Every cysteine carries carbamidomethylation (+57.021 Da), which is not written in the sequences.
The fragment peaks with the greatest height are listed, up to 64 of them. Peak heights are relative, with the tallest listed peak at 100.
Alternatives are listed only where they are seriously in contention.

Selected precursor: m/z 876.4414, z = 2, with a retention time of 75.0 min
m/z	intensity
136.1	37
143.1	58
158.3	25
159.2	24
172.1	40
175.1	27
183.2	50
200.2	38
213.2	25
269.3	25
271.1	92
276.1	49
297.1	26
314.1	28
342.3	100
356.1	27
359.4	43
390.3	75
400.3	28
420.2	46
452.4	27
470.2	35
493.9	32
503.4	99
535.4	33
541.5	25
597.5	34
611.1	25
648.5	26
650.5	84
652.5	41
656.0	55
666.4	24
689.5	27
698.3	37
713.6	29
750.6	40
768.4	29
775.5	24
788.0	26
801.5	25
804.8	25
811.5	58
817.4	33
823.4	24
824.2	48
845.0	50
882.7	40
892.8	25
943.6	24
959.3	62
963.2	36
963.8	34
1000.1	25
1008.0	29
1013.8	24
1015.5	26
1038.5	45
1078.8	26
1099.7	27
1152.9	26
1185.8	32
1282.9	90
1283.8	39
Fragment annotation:
| m/z | ion |
|---|---|
| 175.1 | y1 +R |
| 276.1 | y2 +T |
| 390.3 | y3 +N |
| 503.4 | y4 +L |
| 650.5 | y5 +F |
| 963.8 | y8 +EAL |
| 1078.8 | y9 +D |
| 1282.9 | y11 +GF |
| 143.1 | b2 +AA |
| 271.1 | b3 +Q |
| 342.3 | b4 +A |
| 470.2 | b5 +Q |
| 158.3 | y1-NH3 |
| 452.4 | b5-H2O |
| 314.1 | a4 |
| 1283.8 | y11+i |
Putative peptide: AAQAQGFDEALFLNTR, probability 0.99
Elemental formula: C77H118N22O25; Monoisotopic mass: 1750.8638 Da; Error: +2.5 ppm; Backbone bonds with an ion: 11 of 15; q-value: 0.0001; Source protein: Probable branched-chain-amino-acid aminotransferase (Mchl_4274, B7L2K6); Protein positions: 153-168; Taxon: Methylorubrum extorquens; Observed mass: 1750.868 Da; Residues the ladder does not order: G6-F7, E9-L11

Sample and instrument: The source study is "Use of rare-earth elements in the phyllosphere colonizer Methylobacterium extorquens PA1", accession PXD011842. Sample organism: Methylorubrum extorquens PA1. Sample conditions: strain: PA1; material: bacterial cells. Enzyme used for proteolysis: trypsin. Run on Orbitrap Fusion, fragmented with HCD. Expect fragment mass errors of up to 0.5 m/z.